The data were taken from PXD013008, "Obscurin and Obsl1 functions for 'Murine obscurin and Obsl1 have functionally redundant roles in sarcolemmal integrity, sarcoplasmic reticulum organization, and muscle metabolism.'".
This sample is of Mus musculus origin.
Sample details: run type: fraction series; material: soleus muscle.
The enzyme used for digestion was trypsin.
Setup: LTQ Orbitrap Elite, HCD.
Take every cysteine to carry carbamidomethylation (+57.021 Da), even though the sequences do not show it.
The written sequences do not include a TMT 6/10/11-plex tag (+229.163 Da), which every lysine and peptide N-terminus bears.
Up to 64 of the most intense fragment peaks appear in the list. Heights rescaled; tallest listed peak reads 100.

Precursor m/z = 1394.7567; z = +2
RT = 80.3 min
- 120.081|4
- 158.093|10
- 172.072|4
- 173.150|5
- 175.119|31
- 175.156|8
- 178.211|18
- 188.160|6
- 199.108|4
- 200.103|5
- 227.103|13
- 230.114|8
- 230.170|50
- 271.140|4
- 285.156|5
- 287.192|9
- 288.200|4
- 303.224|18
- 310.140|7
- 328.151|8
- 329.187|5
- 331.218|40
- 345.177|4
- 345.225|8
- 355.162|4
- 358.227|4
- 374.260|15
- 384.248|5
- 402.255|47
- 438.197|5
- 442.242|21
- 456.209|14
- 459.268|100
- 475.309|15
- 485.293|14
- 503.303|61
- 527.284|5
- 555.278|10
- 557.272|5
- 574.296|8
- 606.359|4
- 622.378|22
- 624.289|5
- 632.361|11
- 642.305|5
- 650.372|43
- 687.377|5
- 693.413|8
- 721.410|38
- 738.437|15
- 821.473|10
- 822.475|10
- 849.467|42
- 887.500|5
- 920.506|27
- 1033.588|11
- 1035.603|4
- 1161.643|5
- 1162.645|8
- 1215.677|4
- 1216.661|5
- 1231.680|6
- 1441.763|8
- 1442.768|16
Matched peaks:
imm(F) 120.08
y1-NH3 158.09
int NG 172.07
y1 175.12
int PE-CO 199.11
int AQ 200.10
int PE 227.10
int TQ 230.11
intact tag 230.17
int AQA 271.14
int NGL 285.16
y2 288.20
a1 303.22
int PET-H2O 310.14
int PET 328.15
b1 331.22
y3 345.23
a2 374.26
b2-H2O 384.25
b2 402.26
y4-NH3 442.24
int PETQ 456.21
y4 459.27
a3 475.31
b3-H2O 485.29
b3 503.30
int PETQV 555.28
y5-NH3 557.27
y5 574.30
a4 622.38
b4-H2O 632.36
b4 650.37
y6 687.38
a5 693.41
b5 721.41
a6 821.47
a6 isotope 822.48
b6 849.47
y8 887.50
b7 920.51
b8 1033.59
b9 1161.64
y11 1215.68
y13 1441.76
Putative IDs: {"TATFAQALQSVPETQVSILDNGLR": "99%"}
Chemical formula: C119[13C]4H203N32[15N]O40
Theoretical neutral mass: 2787.4970 Da
Backbone bonds with an ion: 18 of 23
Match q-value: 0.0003
Protein match: Cytochrome b-c1 complex subunit 1, mitochondrial (Uqcrc1, Q9CZ13)
Observed mass: 2787.499 Da
Termini: one end was not made by the enzyme
Order not fixed by the main ion series: S10-V11, P12-E13, T14-V16, S17-I18